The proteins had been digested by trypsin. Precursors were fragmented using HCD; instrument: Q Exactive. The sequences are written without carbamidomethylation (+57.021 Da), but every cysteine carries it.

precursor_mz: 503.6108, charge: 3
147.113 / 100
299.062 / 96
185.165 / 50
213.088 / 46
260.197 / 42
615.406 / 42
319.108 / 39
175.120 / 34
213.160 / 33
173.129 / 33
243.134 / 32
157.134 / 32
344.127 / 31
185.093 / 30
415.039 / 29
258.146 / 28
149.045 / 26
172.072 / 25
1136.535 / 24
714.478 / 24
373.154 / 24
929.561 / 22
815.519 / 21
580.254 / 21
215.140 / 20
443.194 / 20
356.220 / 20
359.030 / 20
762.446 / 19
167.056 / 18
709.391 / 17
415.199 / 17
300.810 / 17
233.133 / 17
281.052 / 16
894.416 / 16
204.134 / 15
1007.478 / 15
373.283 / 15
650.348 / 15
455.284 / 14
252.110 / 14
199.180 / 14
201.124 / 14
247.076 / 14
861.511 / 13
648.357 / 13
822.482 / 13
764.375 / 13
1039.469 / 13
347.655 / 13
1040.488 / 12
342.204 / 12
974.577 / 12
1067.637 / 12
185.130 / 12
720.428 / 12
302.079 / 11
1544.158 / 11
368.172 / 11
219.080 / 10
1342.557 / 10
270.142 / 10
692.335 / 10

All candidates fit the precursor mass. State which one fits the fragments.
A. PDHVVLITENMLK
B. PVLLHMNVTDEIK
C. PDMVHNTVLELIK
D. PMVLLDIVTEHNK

C fits best. Totals of matched b and y ions: 3 for A, 2 for B, 15 for C and 1 for D.

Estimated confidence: confident
Peaks accounted for: y1 (147.113), b2 (213.088), y2 (260.197), y5 (615.406), b3 (344.127), a2 (185.093), b10 (1136.535), y6 (714.478), y8 (929.561), y7 (815.519), b5 (580.254), b4 (443.194), LEL internal (356.220), a4 (415.199), b8 (894.416), b9 (1007.478), y3 (373.283), VLEL internal (455.284), b6++ (347.655), VLE internal (342.204), MVH internal (368.172)